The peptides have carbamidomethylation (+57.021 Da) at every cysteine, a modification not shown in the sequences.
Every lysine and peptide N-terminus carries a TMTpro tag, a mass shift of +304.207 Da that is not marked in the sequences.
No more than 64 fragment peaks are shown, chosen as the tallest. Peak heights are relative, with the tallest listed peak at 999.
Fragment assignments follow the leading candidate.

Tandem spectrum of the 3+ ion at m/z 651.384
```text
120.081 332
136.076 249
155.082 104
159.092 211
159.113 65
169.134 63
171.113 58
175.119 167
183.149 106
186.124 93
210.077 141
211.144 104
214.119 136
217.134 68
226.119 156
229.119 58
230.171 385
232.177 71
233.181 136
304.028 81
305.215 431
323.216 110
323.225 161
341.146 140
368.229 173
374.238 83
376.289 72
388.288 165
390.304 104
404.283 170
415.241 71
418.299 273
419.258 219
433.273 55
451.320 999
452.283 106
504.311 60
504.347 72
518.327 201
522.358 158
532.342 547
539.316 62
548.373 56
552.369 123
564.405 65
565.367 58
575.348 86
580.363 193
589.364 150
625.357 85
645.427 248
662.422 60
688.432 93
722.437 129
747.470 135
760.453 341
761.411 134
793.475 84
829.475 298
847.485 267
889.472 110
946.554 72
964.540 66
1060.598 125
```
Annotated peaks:
m/z 451.320: y1
m/z 580.363: y2
m/z 722.437: y4
m/z 793.475: y5
m/z 419.258: b1
m/z 532.342: b2
m/z 645.427: b3
m/z 760.453: b4
m/z 847.485: b5
m/z 946.554: b6
m/z 1060.598: b7
m/z 829.475: b5-H2O
m/z 504.347: a2
m/z 214.119: AAA internal
m/z 305.215: whole tag
Plausible peptides:
1. NILDSVNVAAAEK (99%)
Mods: only the fixed ones; Monoisotopic mass: 1951.1235 Da; Matched intensity: 41%; Bond coverage: 11 of 12; Taxon: Rattus norvegicus; Precursor neutral mass: 1951.130 Da

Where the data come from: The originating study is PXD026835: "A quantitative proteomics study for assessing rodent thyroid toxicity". The biological source of the sample is Rattus norvegicus. Tissue lysed in RIPA buffer with inhibitors; SP3 digestion with trypsin; TMTpro 16-plex labelling; two fractions; nano-LC (UltiMate 3000, NanoMate ESI) on Q Exactive HF, top-15 data-dependent acquisition. Sample details: strain: Wistar (RjHan:WI), male; material: liver; fraction: 1. Protein digestion was performed with trypsin. Precursors were fragmented using HCD; instrument: Q Exactive HF.